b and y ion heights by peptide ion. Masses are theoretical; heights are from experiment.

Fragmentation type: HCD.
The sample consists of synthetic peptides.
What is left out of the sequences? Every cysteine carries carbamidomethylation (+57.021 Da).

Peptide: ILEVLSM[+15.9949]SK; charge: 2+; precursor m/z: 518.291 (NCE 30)
> 147.113 2 y1,
> 227.175 52 b2,
> 234.145 4 y2,
> 291.152 3 y5^2,
> 356.218 19 b3,
> 381.180 8 y3,
> 455.286 5 b4,
> 461.749 3 y8^2,
> 468.212 31 y4,
> 581.296 39 y5,
> 680.365 42 y6,
> 809.407 100 y7,
> 922.491 25 y8

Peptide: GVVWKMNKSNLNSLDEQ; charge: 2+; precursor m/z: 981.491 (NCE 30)
> 147.076 93 y1,
> 157.097 43 b2,
> 256.166 100 b3,
> 276.119 27 y2,
> 391.146 27 y3,
> 442.245 53 b4,
> 591.262 20 y5,
> 701.380 43 b6,
> 729.880 30 b13^2,
> 815.423 27 b7,
> 843.935 63 b15^2,
> 853.912 23 y14^2,
> 908.457 47 b16^2,
> 943.518 20 b8,
> 1147.559 23 y10,
> 1257.677 37 b11,
> 1261.602 37 y11,
> 1371.720 33 b12,
> 1392.642 43 y12,
> 1458.752 17 b13

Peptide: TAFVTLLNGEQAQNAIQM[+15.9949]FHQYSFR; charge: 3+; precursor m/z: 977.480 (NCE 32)
> 173.092 45 b2,
> 175.119 25 y1,
> 320.160 100 b3,
> 322.187 11 y2,
> 409.219 35 y3,
> 419.229 20 b4,
> 520.277 15 b5,
> 572.283 34 y4,
> 633.361 11 b6,
> 700.341 45 y5,
> 746.445 6 b7,
> 779.367 4 y12^2,
> 837.400 38 y6,
> 843.396 11 y13^2,
> 878.915 15 y14^2,
> 942.944 9 y15^2,
> 984.469 28 y7,
> 1007.465 11 y16^2,
> 1035.976 16 y17^2,
> 1092.998 24 y18^2,
> 1131.504 10 y8,
> 1149.540 24 y19^2,
> 1174.610 14 b11,
> 1206.082 8 y20^2,
> 1256.605 13 y21^2,
> 1259.563 33 y9,
> 1261.610 5 b22^2,
> 1372.647 14 y10,
> 1378.661 5 b24^2,
> 1379.674 16 y23^2,
> 1443.684 14 y11,
> 1557.727 13 y12,
> 1558.786 11 b15,
> 1685.785 6 y13

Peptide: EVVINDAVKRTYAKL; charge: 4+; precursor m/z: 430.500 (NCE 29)
> 132.102 9 y1,
> 229.118 5 b2,
> 260.197 7 y2,
> 328.187 1 b3,
> 331.234 3 y3,
> 350.554 2 y9^3,
> 388.896 2 y10^3,
> 426.910 20 y11^3,
> 440.274 5 y7^2,
> 464.605 37 y12^3,
> 489.808 6 y8^2,
> 497.628 10 y13^3,
> 525.327 16 y9^2,
> 582.840 28 y10^2,
> 595.345 1 y5,
> 639.862 100 y11^2,
> 696.404 21 y12^2,
> 751.446 1 y6,
> 879.541 2 y7,
> 978.609 2 y8

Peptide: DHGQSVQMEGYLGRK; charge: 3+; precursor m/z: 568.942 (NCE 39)
> 147.113 6 y1,
> 237.163 3 y4^2,
> 253.093 79 b2,
> 263.106 2 b5^2,
> 303.214 2 y2,
> 310.115 24 b3,
> 312.640 2 b6^2,
> 318.695 2 y5^2,
> 347.206 4 y6^2,
> 360.235 33 y3,
> 438.173 41 b4,
> 473.319 43 y4,
> 525.205 60 b5,
> 624.274 40 b6,
> 636.383 15 y5,
> 693.404 100 y6,
> 752.332 44 b7,
> 822.447 64 y7,
> 883.373 7 b8,
> 953.487 49 y8,
> 1069.437 2 b10,
> 1081.546 12 y9